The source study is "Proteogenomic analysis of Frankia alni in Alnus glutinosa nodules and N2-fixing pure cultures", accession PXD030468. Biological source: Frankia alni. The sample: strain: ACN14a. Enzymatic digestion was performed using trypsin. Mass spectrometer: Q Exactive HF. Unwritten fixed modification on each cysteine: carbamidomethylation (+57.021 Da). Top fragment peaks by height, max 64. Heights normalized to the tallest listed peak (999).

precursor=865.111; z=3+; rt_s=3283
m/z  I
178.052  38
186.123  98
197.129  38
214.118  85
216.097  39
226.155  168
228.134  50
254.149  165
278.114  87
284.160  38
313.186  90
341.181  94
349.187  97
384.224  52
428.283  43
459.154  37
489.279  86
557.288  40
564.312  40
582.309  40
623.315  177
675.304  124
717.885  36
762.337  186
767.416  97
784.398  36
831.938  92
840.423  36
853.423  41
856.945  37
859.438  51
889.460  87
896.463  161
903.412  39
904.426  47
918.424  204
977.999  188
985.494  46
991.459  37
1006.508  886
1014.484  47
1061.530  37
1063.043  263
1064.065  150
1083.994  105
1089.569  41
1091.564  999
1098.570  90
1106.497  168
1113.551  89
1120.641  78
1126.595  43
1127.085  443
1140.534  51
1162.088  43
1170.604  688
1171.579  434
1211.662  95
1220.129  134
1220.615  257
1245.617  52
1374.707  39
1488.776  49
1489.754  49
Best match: GPVSAGLGYEEVGIATDRGYVLVDR, probability 0.99
Modifications: none | Formula: C114H181N31O38 | Monoisotopic mass: 2592.3184 Da | Backbone bonds with an ion: 12 of 24 | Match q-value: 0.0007 | Source protein: Dihydrolipoyl dehydrogenase (lpdA, Q0RFF4) | Protein positions: 268-292 | Observed mass: 2592.311 Da
Annotation:
  489.279 y8++
  717.885 y13++
  767.416 y14++
  831.938 y15++
  896.463 y16++
  977.999 y17++
  1006.508 y18++
  1063.043 y19++
  1091.564 y20++
  1127.085 y21++
  1170.604 y22++
  1220.129 y23++
  254.149 b3
  341.181 b4
  1162.088 y22-NH3++
  564.312 b7-H2O
  784.398 b9-H2O
  226.155 a3
  313.186 a4
  859.438 p-NH3+++
  197.129 PV internal
  216.097 SAG internal
  228.134 GLG internal
  284.160 PVS internal